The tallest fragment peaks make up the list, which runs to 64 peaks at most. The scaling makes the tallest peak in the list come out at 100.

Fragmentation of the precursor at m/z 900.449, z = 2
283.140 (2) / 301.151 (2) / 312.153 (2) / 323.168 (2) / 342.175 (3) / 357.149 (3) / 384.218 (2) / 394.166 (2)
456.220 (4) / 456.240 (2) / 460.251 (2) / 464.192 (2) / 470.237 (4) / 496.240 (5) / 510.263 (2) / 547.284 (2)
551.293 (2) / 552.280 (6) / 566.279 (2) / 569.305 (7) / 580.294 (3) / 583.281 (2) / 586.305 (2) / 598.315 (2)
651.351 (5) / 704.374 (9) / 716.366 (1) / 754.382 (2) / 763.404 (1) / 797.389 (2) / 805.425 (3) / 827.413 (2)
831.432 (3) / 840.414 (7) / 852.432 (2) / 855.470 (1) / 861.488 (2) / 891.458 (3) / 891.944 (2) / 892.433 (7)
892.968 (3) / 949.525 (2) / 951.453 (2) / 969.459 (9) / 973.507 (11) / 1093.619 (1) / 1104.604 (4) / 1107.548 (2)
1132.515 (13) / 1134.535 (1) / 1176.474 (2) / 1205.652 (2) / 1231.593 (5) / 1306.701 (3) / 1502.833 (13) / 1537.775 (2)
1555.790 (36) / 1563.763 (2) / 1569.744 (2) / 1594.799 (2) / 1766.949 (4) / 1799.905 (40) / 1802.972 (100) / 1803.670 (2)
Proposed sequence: VNQNLVYESGSLN(+0.98)FSK, probability 80%
Observed mass: 1798.883 Da
Assigned peaks: b3 (342.175), b4 (456.220), y4 (496.240), b5-H2O (551.293), b5-NH3 (552.280), b5 (569.305), b6-NH3 (651.351), b7 (831.432), y8 (840.414), parent-NH3++ (891.944), y9-H2O (951.453), y9 (969.459), y10 (1132.515), y11 (1231.593), y14-NH3 (1569.744)

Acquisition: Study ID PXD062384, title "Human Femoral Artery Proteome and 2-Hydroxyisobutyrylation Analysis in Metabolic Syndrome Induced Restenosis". The sample was obtained from Homo sapiens. Proteins were subjected to digestion with trypsin. The peptides were measured on timsTOF Pro. Multiply charged fragments may be listed at their singly charged m/z, since the data were charge-deconvoluted.